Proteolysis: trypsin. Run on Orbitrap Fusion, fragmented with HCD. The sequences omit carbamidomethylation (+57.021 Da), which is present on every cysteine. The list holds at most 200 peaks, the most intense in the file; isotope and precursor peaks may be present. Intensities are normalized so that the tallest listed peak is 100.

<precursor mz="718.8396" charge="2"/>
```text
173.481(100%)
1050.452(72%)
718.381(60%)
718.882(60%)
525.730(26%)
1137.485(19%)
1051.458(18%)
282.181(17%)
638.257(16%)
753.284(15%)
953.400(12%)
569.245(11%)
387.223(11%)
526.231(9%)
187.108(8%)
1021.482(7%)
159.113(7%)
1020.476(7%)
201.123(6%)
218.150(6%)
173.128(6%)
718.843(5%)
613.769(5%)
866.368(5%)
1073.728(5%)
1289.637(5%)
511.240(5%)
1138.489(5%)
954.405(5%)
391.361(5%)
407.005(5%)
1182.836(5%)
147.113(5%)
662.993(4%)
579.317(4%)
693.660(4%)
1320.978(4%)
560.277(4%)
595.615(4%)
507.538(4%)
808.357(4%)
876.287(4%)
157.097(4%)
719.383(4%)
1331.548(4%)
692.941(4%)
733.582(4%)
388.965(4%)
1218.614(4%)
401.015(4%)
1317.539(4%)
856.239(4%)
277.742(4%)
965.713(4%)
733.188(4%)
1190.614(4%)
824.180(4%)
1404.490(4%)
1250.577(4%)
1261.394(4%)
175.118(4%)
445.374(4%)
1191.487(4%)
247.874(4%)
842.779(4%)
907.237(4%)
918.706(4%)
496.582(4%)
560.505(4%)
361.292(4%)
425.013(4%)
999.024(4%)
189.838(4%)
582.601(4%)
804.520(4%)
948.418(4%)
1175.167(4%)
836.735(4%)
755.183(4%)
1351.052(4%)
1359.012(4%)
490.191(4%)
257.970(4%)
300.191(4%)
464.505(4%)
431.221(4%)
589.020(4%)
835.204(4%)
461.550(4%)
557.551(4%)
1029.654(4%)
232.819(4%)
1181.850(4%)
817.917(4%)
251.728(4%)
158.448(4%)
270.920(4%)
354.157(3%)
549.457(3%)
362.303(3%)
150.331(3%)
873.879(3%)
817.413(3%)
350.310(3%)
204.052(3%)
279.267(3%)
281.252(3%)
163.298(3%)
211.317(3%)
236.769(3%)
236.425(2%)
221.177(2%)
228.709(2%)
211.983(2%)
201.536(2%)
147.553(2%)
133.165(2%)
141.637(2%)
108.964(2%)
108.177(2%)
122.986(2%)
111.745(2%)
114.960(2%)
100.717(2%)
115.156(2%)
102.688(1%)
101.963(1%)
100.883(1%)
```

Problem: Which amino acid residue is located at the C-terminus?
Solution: Arginine, written R.

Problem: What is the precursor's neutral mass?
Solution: The expression (m/z − 1.00728) × 2 evaluates to 1435.665 Da.

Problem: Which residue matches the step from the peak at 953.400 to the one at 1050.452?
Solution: Observed difference: 97.052. Matching residue: proline (P). Residue mass: 97.053.

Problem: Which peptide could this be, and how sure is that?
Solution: VSLSPSLDSCESR
Chance of being right: 99%
Lower-ranked matches: none found

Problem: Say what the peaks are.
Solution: 159.113 a(2), 175.118 y(1), 187.108 b(2), 282.181 b(3)-H2O, 300.191 b(3), 387.223 b(4), 525.730 y(9)++, 526.231 y(9)++ isotope, 569.245 y(10)++, 638.257 y(5), 718.843 precursor++, 753.284 y(6), 866.368 y(7), 953.400 y(8), 954.405 y(8) isotope, 1050.452 y(9), 1051.458 y(9) isotope, 1137.485 y(10), 1138.489 y(10) isotope, 1250.577 y(11)

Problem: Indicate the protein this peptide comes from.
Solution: Nudix hydrolase domain-containing protein (CHLRE_13g582201v5, A0A2K3D0H1), residues 63 to 75.

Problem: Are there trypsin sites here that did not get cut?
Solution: Missed cleavages: none.

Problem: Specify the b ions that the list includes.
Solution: b2, b3 and b4.

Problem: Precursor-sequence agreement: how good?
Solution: The expected m/z is 718.8379, making the error +2.3 ppm.